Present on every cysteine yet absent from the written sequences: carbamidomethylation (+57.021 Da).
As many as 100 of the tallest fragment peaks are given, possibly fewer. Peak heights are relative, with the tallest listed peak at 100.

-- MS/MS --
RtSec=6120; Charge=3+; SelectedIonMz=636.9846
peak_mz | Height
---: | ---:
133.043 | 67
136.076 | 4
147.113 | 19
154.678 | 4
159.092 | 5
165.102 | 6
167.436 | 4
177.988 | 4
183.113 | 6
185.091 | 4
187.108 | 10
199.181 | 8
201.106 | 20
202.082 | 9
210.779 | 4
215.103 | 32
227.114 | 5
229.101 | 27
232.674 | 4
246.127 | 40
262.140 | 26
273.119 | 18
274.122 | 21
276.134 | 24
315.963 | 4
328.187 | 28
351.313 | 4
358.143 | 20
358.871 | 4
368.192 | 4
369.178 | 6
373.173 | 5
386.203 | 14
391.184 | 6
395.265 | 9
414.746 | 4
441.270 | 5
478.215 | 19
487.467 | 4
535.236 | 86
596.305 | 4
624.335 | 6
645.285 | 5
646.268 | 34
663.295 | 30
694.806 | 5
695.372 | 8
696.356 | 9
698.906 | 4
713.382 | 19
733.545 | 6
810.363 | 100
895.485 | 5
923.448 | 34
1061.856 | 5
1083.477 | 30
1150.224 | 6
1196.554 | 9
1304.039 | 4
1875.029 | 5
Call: VDLINSALCIFQGSEDK
Confidence: very high, 99%
Cleavages seen: 13 of 16 | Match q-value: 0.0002 | Residues the ladder does not order: V1-D2, N5-A7
Ion assignments:
m/z 133.043: immonium C(cam)
m/z 147.113: y(1)
m/z 187.108: a(2)
m/z 202.082: NS internal
m/z 215.103: b(2)
m/z 246.127: LC-CO internal
m/z 262.140: y(2)
m/z 273.119: NSA internal
m/z 274.122: LC internal
m/z 276.134: FQ internal
m/z 328.187: b(3)
m/z 373.173: y(3)-H2O
m/z 386.203: INSA internal
m/z 391.184: y(3)
m/z 441.270: b(4)
m/z 478.215: y(4)
m/z 535.236: y(5)
m/z 624.335: b(6)-H2O
m/z 645.285: y(6)-H2O
m/z 646.268: y(6)-NH3
m/z 663.295: y(6)
m/z 695.372: b(7)-H2O
m/z 696.356: b(7)-NH3
m/z 713.382: b(7)
m/z 810.363: y(7)
m/z 923.448: y(8)
m/z 1083.477: y(9)
m/z 1196.554: y(10)

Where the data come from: Digestion: trypsin. The instrument in this experiment was Q Exactive.